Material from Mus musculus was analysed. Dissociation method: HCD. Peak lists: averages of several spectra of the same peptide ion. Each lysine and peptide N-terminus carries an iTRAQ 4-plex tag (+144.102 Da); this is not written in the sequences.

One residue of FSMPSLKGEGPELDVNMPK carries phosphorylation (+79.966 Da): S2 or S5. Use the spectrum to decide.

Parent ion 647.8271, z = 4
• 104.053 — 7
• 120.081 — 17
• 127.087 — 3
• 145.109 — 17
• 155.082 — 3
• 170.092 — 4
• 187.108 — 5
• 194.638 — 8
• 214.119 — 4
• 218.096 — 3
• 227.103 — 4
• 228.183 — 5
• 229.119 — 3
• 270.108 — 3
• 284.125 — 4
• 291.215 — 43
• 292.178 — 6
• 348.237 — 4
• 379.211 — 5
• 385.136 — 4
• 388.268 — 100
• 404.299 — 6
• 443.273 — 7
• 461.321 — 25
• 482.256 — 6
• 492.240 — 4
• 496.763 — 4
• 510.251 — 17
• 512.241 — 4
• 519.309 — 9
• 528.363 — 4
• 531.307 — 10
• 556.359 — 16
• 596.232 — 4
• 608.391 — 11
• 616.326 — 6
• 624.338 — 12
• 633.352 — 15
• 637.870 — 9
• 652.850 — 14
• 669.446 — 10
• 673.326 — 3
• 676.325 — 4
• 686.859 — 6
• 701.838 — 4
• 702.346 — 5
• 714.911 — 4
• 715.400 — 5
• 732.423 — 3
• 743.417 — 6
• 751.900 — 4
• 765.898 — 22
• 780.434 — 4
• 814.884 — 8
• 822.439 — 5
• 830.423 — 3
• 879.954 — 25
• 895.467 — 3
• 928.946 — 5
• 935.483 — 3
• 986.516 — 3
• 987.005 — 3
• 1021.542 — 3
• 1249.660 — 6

The residue carrying it is S5: FSMPS(+79.97)LKGEGPELDVNMPK. Take b2 at 379.211 and b3 at 510.251: this evidence fits S5 and not S2.

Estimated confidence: 0.99
Peak labels: [(104.05, "immonium M"), (120.08, "immonium F"), (127.09, "int. GP-CO"), (145.11, "tag ion"), (155.08, "int. GP"), (194.64, "y2++"), (214.12, "int. VN"), (227.10, "int. PE"), (229.12, "int. LD"), (284.13, "int. EGP"), (291.22, "y1"), (292.18, "b1"), (379.21, "b2"), (388.27, "y2"), (482.26, "a3"), (492.24, "b3-H2O"), (510.25, "b3"), (519.31, "y3"), (531.31, "b7-H3PO4++"), (616.33, "y4-NH3"), (624.34, "b9-H3PO4++"), (633.35, "y4"), (652.85, "b10-H3PO4++"), (673.33, "b9++"), (676.33, "b5-H3PO4"), (701.84, "b10++"), (702.35, "b10++ isotope"), (715.40, "y5-NH3"), (732.42, "y5"), (765.90, "b12-H3PO4++"), (814.88, "b12++"), (822.44, "b13-H3PO4++"), (830.42, "y6-NH3"), (879.95, "b14-H3PO4++"), (928.95, "b14++"), (986.52, "b16-H3PO4++"), (987.01, "b16-H3PO4++ isotope")]